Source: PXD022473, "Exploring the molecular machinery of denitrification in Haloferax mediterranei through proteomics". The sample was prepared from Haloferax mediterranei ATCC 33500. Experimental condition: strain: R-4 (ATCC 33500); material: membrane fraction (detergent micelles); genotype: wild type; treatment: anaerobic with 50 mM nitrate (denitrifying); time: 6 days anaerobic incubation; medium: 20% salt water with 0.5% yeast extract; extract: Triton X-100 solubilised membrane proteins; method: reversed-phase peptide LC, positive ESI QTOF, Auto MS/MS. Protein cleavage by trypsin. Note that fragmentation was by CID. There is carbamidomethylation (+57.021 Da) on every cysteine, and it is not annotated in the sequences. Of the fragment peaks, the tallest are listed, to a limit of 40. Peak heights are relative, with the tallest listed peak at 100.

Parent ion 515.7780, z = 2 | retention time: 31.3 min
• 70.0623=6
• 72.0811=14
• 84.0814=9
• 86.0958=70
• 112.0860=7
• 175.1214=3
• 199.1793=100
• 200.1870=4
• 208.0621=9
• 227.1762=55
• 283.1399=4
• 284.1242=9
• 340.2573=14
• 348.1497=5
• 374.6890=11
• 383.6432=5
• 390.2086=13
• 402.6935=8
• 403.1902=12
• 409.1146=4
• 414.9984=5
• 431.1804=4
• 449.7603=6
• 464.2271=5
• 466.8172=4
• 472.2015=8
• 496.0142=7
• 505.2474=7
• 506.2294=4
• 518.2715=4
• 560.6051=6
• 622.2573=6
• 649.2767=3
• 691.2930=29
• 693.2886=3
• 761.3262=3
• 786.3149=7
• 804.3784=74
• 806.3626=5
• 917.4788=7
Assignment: IILGEDSQR
Assignment confidence: firm, 99%
Modified residues: none | Monoisotopic mass: 1029.5455 Da | Error: -3.9 ppm | Matched intensity: 68% | Measured neutral mass: 1029.541 Da
Annotation: 86.0958: L/I immonium; 112.0860: R-NH3 immonium; 175.1214: y1; 199.1793: a2; 227.1762: b2; 340.2573: b3; 390.2086: y3; 402.6935: y7^2; 691.2930: y6; 804.3784: y7; 917.4788: y8